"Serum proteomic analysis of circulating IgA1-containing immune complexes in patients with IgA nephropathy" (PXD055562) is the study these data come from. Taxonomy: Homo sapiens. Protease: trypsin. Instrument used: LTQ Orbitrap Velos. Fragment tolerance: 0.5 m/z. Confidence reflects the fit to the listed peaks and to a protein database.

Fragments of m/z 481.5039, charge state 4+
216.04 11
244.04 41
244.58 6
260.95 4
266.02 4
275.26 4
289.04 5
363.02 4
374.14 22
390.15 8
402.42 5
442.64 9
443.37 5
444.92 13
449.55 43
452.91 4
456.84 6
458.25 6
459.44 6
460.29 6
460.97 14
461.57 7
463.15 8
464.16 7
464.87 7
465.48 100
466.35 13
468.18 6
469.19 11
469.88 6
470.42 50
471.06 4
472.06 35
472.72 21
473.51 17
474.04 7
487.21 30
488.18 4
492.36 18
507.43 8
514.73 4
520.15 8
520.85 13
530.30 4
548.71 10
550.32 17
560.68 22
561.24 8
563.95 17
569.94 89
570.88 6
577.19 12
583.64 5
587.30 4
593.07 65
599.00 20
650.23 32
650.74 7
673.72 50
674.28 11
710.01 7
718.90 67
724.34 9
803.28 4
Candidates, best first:
1. SKM[+15.9949]LTPEHVFIHPGWK [0.99]
PTMs: oxidation on M3 | Calculated mass: 1921.9873 Da | Mass error: -0.4 ppm | Source protein: Complement C1s subcomponent (C1S, P09871) | Residues: 500-515 | Species: Homo sapiens | Neutral mass: 1921.986 Da | Residues the ladder does not order: S1-K2, F10-I11, G14-W15
Peak annotations: b2 at 216.04 | y4^2 at 244.04 | b3 at 363.02 | y3 at 390.15 | y7^2 at 442.64 | y11^3 at 449.55 | b4-H2O at 458.25 | y4-H2O at 469.19 | y4 at 487.21 | y4 iso1 at 488.18 | y8^2 at 492.36 | y9^2 at 560.68 | y14^3 at 569.94 | b5 at 577.19 | b15^3 at 593.07 | b11^2 at 650.23 | y11^2 at 673.72 | b6 at 674.28 | b12^2 at 718.90 | y12^2 at 724.34 | b7 at 803.28